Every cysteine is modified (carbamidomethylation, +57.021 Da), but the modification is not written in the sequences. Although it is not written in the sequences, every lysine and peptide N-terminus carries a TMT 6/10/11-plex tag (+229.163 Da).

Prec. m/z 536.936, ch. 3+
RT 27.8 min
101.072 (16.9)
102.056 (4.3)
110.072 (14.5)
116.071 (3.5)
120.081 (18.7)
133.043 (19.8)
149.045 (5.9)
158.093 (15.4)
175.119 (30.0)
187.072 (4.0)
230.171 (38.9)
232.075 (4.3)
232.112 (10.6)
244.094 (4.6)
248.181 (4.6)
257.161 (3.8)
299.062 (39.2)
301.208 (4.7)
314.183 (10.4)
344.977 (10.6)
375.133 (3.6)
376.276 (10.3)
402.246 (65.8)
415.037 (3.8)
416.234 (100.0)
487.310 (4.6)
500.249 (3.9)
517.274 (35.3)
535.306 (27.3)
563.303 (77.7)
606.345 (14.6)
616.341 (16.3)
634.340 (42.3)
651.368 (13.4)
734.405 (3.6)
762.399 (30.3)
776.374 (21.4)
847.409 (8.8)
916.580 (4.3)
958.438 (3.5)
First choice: ADFAQACVDAGVR (0.99)
Elemental formula: C65[13C]4H110N19[15N]O22S
Theoretical neutral mass: 1607.7929 Da
Explained intensity: 83%
Bonds covered: 10 of 12
Protein's organism: Danio rerio
Neutral mass: 1607.786 Da
Residues the ladder does not order: A10-V12
What each peak is: 416.234 b(2), 563.303 b(3), 402.246 y(4), 634.340 b(4), 230.171 whole tag, 517.274 y(5), 762.399 b(5), 175.119 y(1), 535.306 a(3), 776.374 y(7), 133.043 Imm-C(cam), 120.081 Imm-F, 101.072 Imm-Q, 616.341 y(6), 158.093 y(1)-NH3, 606.345 a(4), 314.183 y(3)-NH3, 847.409 y(8), 301.208 b(1), 244.094 internal DAG, 232.075 internal AC, 187.072 internal DA, 500.249 y(5)-NH3, 257.161 y(2)-NH3, 375.133 internal CVD, 734.405 a(5), 958.438 y(9)-NH3

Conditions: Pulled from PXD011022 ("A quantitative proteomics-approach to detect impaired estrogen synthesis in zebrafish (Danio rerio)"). Source species: Danio rerio. Sample details: material: liver; time: 21 days exposure. Proteolysis was carried out with trypsin. The instrument was Q Exactive.